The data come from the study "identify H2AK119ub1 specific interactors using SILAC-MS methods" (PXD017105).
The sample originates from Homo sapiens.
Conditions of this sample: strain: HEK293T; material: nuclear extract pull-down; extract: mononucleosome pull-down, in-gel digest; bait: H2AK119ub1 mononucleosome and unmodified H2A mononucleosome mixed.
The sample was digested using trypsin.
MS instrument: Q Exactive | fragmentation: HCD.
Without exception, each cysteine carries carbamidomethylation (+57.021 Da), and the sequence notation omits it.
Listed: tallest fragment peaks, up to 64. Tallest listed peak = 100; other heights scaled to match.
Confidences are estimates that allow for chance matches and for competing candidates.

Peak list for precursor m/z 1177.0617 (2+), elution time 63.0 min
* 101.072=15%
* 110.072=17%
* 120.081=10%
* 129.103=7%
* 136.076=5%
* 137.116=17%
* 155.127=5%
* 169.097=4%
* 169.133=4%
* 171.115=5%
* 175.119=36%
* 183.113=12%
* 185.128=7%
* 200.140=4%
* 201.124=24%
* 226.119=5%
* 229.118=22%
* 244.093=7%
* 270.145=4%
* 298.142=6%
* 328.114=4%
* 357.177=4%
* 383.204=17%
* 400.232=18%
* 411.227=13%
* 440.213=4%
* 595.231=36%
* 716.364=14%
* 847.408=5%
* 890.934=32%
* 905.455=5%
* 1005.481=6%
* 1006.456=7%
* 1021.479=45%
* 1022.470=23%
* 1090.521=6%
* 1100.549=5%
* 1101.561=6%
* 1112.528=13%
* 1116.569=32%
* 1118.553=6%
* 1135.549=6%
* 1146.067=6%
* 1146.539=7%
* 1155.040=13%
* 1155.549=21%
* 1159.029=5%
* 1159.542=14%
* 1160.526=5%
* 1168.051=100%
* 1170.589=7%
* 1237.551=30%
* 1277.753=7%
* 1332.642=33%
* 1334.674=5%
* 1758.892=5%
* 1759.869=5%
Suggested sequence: ENLTDLVVDTDTLGESTQPQR with a sodium ion in place of a proton (+21.982 Da); the site is not settled (prob. 0.40); alternatively something else (prob. 0.60)
Peak identities:
175.119 y1 +R
400.232 y3 +PQ
716.364 y6 +STQ
1116.569 y10
1332.642 y12 +TD
1758.892 y16
1112.528 y20^2+
244.093 b2 +EN
357.177 b3 +L
595.231 b5 +TD(+21.98)
1021.479 b9
1237.551 b11 +TD
383.204 y3-NH3
440.213 b4-H2O
1168.051 p-H2O^2+
171.115 int(LG)
226.119 int(QP)
101.072 imm(Q)